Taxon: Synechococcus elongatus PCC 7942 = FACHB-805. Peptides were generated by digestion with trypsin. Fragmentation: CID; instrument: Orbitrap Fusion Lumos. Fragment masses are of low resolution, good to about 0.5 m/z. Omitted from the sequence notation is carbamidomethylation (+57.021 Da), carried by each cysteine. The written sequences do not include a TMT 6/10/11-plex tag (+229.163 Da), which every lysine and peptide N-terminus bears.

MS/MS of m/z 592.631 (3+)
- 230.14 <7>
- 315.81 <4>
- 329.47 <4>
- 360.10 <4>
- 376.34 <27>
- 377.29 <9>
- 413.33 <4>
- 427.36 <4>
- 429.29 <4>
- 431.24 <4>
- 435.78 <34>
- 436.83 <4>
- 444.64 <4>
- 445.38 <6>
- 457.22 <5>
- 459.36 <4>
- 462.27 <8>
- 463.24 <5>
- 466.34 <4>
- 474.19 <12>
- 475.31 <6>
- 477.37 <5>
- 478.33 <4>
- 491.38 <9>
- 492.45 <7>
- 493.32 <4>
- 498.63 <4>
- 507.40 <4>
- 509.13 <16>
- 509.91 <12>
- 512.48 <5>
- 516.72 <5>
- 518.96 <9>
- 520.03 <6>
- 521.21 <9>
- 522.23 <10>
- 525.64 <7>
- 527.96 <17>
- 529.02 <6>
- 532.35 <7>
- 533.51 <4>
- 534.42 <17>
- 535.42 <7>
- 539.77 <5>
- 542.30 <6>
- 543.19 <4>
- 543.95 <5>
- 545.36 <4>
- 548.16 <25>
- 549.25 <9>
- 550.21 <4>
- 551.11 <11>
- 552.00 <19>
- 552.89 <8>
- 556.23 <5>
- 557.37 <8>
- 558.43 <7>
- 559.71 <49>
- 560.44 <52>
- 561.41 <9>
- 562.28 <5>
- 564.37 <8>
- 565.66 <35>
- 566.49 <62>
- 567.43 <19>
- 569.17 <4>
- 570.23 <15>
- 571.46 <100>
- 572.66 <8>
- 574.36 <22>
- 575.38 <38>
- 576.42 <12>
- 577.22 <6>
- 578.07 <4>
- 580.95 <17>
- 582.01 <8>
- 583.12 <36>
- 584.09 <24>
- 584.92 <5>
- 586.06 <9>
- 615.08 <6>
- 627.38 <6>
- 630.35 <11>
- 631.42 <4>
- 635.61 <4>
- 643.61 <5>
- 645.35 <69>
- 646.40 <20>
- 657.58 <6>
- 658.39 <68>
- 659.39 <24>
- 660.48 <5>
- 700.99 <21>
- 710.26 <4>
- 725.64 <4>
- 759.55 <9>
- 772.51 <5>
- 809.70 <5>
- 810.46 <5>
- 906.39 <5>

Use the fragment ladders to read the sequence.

The 3+ precursor at m/z 592.631 corresponds to a neutral mass of 1774.871 Da.

Stepping through the y ions from the C-terminus, beginning from water plus a proton (19.018):
y1 376.34: +357.32 = K(+229.16)
y2 491.38: +115.04 = D
y3 548.16: +56.78 = G
y4 645.35: +97.19 = P
y5 759.55: +114.20 = N
y6 906.39: +146.84 = maybe F, or M(+15.99)
Subtracting the last y ion from MH+: 869.49 = an open gap

The b-ion series, read from the N-terminus, with a start of 1.007 (one proton):
b2 521.21: +520.20 = a gap (could be C(+57.02) + M, or Q + Y, after taking off the terminal +229.16, in either order)
b3 658.39: +137.18 = H

Between the cleavages of b 658.39 and y 906.39, by the precursor mass: 212.11 = a gap (could be D + P, or L/I + V, in either order)

Reading, N- to C-terminus: <520.20>H<212.11><146.84>NPGDK (unresolved stretches are given as masses).

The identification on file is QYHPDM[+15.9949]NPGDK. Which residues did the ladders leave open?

520.20 = [+229.1629]-QY (calculated 520.285)
212.11 = PD (calculated 212.080)
146.84 = M[+15.9949] (calculated 147.035)
Total: 1774.871 Da calculated, 1774.871 Da from the precursor.

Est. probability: 0.99
What each peak is: y1 (376.34); y2 (491.38); y3 (548.16); y4 (645.35); y5 (759.55); y6 (906.39); y8(2+) (559.71); b2 (521.21); b3 (658.39); b5(2+) (435.78); b6(2+) (509.13); b7(2+) (566.49); a3 (630.35); b10(2+) or y10-H2O(2+) (700.99); y1 iso1 (377.29); y3 iso1 (549.25); y4 iso1 (646.40); b3 iso1 (659.39)